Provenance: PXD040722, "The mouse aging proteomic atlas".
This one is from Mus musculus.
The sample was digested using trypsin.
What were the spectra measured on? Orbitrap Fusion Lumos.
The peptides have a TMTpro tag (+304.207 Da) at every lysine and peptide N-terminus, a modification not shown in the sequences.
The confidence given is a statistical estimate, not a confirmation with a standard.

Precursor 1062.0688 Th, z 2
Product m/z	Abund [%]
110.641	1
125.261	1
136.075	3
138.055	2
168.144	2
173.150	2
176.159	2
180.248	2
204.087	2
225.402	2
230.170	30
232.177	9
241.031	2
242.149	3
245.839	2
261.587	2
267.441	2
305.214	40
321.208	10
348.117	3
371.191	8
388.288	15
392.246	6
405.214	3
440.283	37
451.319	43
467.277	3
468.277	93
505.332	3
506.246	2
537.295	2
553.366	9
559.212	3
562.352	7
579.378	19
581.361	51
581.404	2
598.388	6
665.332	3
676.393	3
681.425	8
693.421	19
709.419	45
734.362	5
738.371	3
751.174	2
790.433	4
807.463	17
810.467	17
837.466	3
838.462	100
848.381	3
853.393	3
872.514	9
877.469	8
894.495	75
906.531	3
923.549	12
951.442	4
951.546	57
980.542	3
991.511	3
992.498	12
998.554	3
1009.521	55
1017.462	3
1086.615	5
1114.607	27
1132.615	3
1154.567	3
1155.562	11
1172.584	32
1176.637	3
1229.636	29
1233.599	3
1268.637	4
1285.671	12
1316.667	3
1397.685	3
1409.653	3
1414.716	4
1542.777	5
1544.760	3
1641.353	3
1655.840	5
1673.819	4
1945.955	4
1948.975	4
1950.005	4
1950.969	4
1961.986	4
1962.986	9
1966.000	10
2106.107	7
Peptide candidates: {"YLQEIYN(deam)SNNQK": "99%"}
Elemental formula: C82[13C]14H149N19[15N]4O30; Monoisotopic mass: 2122.1192 Da; Precursor mass error: +1.8 ppm; Cleavages seen: 11 of 11; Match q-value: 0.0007; Source protein: Fibrinogen gamma chain (Fgg, Q8VCM7); Residues: 134-145; Residues the ladder does not order: none
Fragment ions: y1 451.319; y2 579.378; y3 693.421; y4 807.463; y5 894.495; y6 1009.521; y7 1172.584; y8 1285.671; y9 1414.716; y10 1542.777; y11 1655.840; b1 468.277; b2 581.361; b3 709.419; b4 838.462; b5 951.546; b6 1114.607; b7 1229.636; b8 1316.667; b10 1544.760; y2-NH3 562.352; y3-NH3 676.393; y4-NH3 790.433; y5-NH3 877.469; y6-H2O 991.511; y6-NH3 992.498; y7-H2O 1154.567; y7-NH3 1155.562; y8-NH3 1268.637; y9-NH3 1397.685; a1 440.283; a2 553.366; a3 681.425; a4 810.467; a5 923.549; a6 1086.615; internal LQ 242.149; internal LQE 371.191; Y immonium 136.075; cleaved tag 305.214